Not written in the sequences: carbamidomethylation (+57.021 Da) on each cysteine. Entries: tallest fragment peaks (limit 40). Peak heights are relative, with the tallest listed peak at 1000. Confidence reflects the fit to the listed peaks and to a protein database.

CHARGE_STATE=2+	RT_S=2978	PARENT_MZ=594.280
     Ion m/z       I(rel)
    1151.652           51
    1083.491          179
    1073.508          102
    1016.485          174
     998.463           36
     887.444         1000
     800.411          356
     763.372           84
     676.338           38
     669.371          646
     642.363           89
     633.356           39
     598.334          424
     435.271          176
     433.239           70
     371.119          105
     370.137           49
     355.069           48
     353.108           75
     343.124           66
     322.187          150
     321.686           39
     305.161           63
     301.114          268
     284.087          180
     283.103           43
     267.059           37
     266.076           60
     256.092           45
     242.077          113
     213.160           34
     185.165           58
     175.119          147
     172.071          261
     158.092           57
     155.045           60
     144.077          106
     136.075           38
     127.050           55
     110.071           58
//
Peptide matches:
1. NGESMAYLFR, very high
Theoretical neutral mass: 1186.5441 Da
Explained intensity: 78%
Cleavages seen: 9 of 9
Neutral mass: 1186.545 Da
Assignments:
136.08: Y immonium
144.08: a2
155.05: b2-NH3
158.09: y1-NH3
172.07: b2
175.12: y1
283.10: b3-H2O
284.09: b3-NH3
301.11: b3
305.16: y2-NH3
322.19: y2
370.14: b4-H2O
371.12: b4-NH3
435.27: y3
598.33: y4
669.37: y5
800.41: y6
887.44: y7
1016.49: y8
1073.51: y9

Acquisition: Taxonomy: Homo sapiens. The method of fragmentation was HCD.